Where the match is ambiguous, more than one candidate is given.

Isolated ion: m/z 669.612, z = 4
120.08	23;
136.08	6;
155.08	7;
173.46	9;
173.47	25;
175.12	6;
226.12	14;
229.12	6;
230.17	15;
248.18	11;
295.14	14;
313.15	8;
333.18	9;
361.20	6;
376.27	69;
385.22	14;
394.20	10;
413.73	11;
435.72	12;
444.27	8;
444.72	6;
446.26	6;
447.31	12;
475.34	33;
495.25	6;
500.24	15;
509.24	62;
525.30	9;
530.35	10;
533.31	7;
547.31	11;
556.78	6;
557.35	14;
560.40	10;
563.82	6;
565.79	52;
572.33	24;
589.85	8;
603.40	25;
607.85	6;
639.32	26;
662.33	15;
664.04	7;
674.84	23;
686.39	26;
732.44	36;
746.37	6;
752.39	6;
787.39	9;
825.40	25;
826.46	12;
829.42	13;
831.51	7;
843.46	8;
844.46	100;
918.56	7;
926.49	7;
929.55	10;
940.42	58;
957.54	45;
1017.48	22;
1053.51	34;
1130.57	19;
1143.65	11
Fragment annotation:
376.27  y1
509.24  b7(2+)
565.79  b8(2+)
732.44  y4
475.34  y2
639.32  b9(2+)
603.40  y3
572.33  y9(2+)
120.08  immonium F
674.84  b10(2+)
1017.48  b7
1130.57  b8
230.17  whole tag
500.24  b7-H2O(2+)
226.12  int(APG)
435.72  b6-H2O(2+)
1143.65  y9
394.20  b5(2+)
787.39  b5
525.30  b3
313.15  int(PGAS)
831.51  y5
155.08  int(PG)
607.85  y10(2+)
229.12  int(VE)
444.72  b6(2+)
563.82  y9-NH3(2+)
556.78  b8-H2O(2+)
Putative peptide: [TMT6plex]-HSAFDTELFALAPGASVEQVK[TMT6plex] (strong, 90%)
PTMs: a TMT 6/10/11-plex tag on the N-terminus and a TMT 6/10/11-plex tag on K21 | Molecular formula: C116[13C]8H193N27[15N]2O36 | Calculated mass: 2674.4372 Da | Backbone bonds with an ion: 14 of 20 | From protein: PH domain-containing protein (CTHT_0011800, G0S0Z6) | Observed mass: 2674.419 Da

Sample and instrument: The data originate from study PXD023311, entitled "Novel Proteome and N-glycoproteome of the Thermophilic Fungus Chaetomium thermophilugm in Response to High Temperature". The sample was taken from Thermochaetoides thermophila. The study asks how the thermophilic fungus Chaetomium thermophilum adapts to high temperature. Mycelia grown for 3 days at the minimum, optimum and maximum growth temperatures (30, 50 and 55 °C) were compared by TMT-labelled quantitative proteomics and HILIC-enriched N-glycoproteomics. Sample conditions: strain: CGMCC 3.17990; material: mycelium; medium: CCM medium; time: 3 days growth; temperature: 30, 50 and 55 °C mixed in one TMT set; fraction: 3. Enzyme used for proteolysis: trypsin. Instrument: Q Exactive Plus; fragmentation: HCD.